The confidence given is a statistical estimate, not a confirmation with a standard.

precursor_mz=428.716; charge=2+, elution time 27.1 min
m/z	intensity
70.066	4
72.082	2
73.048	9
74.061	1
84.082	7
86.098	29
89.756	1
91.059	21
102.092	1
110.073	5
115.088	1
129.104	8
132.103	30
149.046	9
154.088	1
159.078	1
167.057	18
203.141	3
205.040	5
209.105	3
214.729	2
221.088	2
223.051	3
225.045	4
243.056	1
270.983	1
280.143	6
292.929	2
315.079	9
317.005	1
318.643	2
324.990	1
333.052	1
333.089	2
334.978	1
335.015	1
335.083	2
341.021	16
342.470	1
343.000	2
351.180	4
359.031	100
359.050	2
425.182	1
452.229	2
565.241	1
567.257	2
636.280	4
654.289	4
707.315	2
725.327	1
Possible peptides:
#1 AAHATDSAL (99%)
Modifications: none
Elemental formula: C35H57N11O14
Intensity explained: 29%
Source protein: Histone deacetylase complex subunit SAP130 (SAP130, Q9H0E3)
Location: 307-315
Stretches of unproven order: A1-H3
Fragment ions: 74.061 -> imm. T; 86.098 -> imm. L/I; 110.073 -> imm. H; 115.088 -> a2; 132.103 -> y1; 203.141 -> y2; 280.143 -> b3; 318.643 -> b7-H2O++; 351.180 -> b4; 425.182 -> internal HATD; 452.229 -> b5; 567.257 -> b6; 636.280 -> b7-H2O; 654.289 -> b7; 707.315 -> b8-H2O; 725.327 -> b8

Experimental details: The sample was prepared from Homo sapiens. Experimental condition: strain: HAP1; material: cultured cells; extract: HLA class I immunopeptides (W6/32 immunoprecipitation). The peptides were measured without protease digestion. Note that the data were acquired on Q Exactive HF with HCD fragmentation.